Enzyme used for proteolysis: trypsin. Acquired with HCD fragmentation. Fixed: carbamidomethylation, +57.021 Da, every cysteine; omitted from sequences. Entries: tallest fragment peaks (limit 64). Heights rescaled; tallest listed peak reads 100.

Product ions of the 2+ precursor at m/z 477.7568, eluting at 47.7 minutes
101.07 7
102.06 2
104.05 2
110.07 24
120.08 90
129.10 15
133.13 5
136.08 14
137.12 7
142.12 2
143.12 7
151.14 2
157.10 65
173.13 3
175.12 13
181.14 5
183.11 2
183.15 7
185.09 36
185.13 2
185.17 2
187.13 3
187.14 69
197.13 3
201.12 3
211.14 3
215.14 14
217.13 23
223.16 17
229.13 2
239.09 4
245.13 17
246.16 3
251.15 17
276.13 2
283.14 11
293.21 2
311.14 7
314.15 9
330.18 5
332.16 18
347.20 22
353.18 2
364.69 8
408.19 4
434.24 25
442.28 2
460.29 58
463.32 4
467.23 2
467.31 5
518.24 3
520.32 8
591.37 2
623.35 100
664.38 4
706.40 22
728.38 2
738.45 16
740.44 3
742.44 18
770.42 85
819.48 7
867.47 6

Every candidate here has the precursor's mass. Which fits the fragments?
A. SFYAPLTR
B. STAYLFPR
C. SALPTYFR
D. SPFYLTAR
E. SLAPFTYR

D = SPFYLTAR. Ion matches (b and y): 3 for A, 3 for B, 3 for C, 10 for D and 4 for E.

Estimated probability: 0.99
Assigned peaks:
| m/z | ion |
|---|---|
| 120.08 | immonium F |
| 136.08 | immonium Y |
| 157.10 | a2 |
| 175.12 | y1 |
| 185.09 | b2 |
| 187.14 | internal LT-28 |
| 197.13 | internal LT-18 |
| 215.14 | internal LT |
| 217.13 | internal PF-28 |
| 229.13 | y2-17 |
| 245.13 | internal PF |
| 246.16 | y2 |
| 283.14 | internal FY-28 |
| 311.14 | internal FY |
| 314.15 | b3-18 |
| 330.18 | y3-17 |
| 332.16 | b3 |
| 347.20 | y3 |
| 408.19 | internal PFY |
| 434.24 | y7^2 |
| 442.28 | y4-18 |
| 460.29 | y4 |
| 623.35 | y5 |
| 770.42 | y6 |
| 867.47 | y7 |